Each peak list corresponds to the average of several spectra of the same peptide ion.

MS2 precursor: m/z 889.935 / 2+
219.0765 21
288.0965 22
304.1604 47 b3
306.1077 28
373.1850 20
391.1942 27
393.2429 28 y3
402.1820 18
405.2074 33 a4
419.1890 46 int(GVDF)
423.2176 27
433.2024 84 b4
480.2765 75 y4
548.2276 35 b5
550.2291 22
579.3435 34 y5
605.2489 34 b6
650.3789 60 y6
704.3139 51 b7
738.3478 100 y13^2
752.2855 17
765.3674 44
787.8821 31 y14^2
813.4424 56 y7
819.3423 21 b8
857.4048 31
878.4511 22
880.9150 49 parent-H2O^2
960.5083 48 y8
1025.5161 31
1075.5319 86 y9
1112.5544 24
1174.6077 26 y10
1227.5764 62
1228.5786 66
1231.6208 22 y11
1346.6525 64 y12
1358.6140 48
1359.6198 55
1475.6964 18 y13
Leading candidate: FGVEN(+0.98)GVDFYAVSFVK
Estimated confidence: 0.99
Modified residues: deamidation on N5 | Matched intensity: 64%

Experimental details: This one is from Zea mays. MS/MS fragmentation: CID.